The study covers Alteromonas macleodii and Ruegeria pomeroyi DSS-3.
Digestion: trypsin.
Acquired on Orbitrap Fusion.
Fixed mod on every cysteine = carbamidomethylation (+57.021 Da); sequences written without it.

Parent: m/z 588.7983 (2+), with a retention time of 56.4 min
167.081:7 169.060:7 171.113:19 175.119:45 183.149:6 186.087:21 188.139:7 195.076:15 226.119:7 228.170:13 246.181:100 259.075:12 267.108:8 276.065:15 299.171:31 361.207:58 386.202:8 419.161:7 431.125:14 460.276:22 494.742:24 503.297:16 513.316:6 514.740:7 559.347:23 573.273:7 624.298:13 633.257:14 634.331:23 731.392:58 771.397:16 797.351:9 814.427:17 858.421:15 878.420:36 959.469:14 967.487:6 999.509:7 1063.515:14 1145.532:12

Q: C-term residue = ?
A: K, that is, lysine.

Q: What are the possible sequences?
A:
#1 LGQM[Oxidation]GDVVDVK [high]

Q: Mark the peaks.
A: 171.113 = b2; 186.087 = int(GQ); 228.170 = y2-18; 246.181 = y2; 299.171 = b3; 361.207 = y3; 419.161 = int(M[Oxidation]GDV); 460.276 = y4; 494.742 = y9-18(2+); 559.347 = y5; 731.392 = y7; 814.427 = y8-64; 878.420 = y8; 999.509 = y10-64; 1063.515 = y10
Further peaks fit a co-eluting peptide: LCDETGETSHMSIQR (3+, m/z 588.59): 175.119 = y1; 503.297 = y4; 634.331 = y5; 771.397 = y6; 858.421 = y7; 959.469 = y8; 1145.532 = y10